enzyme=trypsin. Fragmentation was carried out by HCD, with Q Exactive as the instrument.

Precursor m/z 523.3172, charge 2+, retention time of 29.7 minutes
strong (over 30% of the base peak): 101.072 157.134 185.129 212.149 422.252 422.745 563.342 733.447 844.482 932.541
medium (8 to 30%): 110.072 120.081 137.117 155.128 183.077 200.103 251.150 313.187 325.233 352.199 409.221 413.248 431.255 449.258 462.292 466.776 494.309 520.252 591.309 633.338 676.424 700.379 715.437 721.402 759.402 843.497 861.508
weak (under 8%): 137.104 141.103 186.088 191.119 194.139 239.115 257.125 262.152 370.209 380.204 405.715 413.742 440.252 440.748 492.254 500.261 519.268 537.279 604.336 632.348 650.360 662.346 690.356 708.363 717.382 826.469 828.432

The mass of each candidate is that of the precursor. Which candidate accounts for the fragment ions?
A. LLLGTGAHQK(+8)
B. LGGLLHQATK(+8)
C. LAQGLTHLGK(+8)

Candidate C: LAQGLTHLGK(+8). Matched b and y ions stand at 3 for A, 3 for B and 15 for C.

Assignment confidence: secure
Matched peaks:
733.45 → y7
422.75 → y8-NH3 2+
157.13 → a2
101.07 → imm Q
422.25 → y8-H2O 2+
185.13 → b2
844.48 → y8-NH3
212.15 → y2
563.34 → y5
932.54 → y9
325.23 → y3
861.51 → y8
462.29 → y4
466.78 → y9 2+
200.10 → AQ internal
110.07 → imm H
137.12 → y1-H2O
155.13 → y1
352.20 → b4-H2O
409.22 → GLTH internal
676.42 → y6
843.50 → y8-H2O
251.15 → HL internal
313.19 → b3
721.40 → b7
431.26 → y8 2+
715.44 → y7-H2O
239.12 → TH internal
370.21 → b4
257.13 → AQG internal
194.14 → y2-H2O
186.09 → QG internal